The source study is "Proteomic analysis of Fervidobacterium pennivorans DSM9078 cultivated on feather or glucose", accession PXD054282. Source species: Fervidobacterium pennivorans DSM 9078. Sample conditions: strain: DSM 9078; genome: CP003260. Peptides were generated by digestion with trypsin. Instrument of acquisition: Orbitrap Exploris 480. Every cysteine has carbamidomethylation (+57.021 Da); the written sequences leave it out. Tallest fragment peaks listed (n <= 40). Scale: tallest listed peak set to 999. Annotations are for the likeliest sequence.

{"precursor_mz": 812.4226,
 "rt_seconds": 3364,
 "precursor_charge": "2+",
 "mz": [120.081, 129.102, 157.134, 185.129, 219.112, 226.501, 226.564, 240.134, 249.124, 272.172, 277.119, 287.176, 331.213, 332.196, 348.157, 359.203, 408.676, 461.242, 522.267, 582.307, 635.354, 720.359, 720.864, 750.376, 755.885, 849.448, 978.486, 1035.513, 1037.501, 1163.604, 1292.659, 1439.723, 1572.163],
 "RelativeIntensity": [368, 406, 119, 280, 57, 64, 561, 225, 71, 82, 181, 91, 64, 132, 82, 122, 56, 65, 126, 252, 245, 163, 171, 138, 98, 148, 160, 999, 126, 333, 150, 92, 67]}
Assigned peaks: y2 +PR at 272.172; y3 +S at 359.203; y4 +Y at 522.267; y5 +I at 635.354; y6 +D at 750.376; y7 +V at 849.448; y8 +E at 978.486; y9 +G at 1035.513; y10 +K at 1163.604; y10 2+ at 582.307; y11 +E at 1292.659; y12 +F at 1439.723; y12 2+ at 720.359; y13 2+ +A at 755.885; b2 +LA at 185.129; b3 +F at 332.196; b4 +E at 461.242; a2 at 157.134; AF internal at 219.112; FE-CO internal at 249.124; FE internal at 277.119; AFE internal at 348.157; immonium F at 120.081; y12 2+ isotope at 720.864
Proposed peptide: LAFEKGEVDIYSPR
Confidence: high
Other candidates: -
Modified residues: none | Chemical formula: C74H114N18O23 | Theoretical neutral mass: 1622.8304 Da | Precursor error: +0.1 ppm | Protein match: ABC-type dipeptide transport system, periplasmic component (Ferpe_1837, H9UEE5) | Protein positions: 263-276 | Order taken from the database: P13-R14